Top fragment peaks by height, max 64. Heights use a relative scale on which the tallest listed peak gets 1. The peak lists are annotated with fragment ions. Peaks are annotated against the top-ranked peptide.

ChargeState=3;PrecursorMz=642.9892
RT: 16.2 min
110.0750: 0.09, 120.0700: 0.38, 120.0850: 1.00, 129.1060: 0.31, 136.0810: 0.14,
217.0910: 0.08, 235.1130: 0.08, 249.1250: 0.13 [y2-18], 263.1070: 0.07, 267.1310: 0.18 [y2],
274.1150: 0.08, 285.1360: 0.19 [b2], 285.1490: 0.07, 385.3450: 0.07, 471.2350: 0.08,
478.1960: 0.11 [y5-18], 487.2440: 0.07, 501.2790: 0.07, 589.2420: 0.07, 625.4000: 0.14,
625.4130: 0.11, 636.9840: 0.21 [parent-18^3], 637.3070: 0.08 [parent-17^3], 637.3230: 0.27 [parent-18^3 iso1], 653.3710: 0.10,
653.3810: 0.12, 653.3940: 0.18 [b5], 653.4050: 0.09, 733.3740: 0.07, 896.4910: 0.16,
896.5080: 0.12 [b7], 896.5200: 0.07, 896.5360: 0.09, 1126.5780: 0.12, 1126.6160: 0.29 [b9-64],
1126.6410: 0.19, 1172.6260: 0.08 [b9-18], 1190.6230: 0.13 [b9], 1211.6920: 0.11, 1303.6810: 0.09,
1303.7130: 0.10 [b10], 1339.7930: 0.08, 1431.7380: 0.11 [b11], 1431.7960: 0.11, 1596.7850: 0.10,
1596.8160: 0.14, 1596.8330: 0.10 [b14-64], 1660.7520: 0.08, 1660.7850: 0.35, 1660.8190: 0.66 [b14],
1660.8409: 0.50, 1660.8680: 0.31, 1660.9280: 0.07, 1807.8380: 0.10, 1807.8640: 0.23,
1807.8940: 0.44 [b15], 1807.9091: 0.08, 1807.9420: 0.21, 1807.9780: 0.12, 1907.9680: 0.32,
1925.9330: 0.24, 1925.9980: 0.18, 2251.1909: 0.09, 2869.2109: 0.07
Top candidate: FHRVIKDFM(+15.99)IQGGDFT, probability 0.99
Molecular formula: C88H131N23O24S
Calculated monoisotopic mass: 1925.9458 Da
Precursor mass error: -0.0 ppm
Share of listed intensity explained: 31%
Cleavages seen: 8 of 15
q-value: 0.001
Taxon: Homo sapiens
Observed mass: 1925.946 Da
Order not fixed by the main ion series: F1-H2, R3-I5, K6-D7, F8-M9, G12-D14

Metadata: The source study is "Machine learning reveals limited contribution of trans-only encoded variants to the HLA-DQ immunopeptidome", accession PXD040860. Source species: Homo sapiens. Recorded for this sample: run type: fraction series; strain: IHW09072; material: HLA-homozygous B lymphoblastoid cells; medium: RPMI with 15% fetal bovine serum and sodium pyruvate; extract: HLA-DQ-bound peptides (SPVL3 antibody affinity eluate); fraction: RP-HPLC fraction 23. The experiment did not involve protease digestion of the sample. Data were collected on TripleTOF 5600.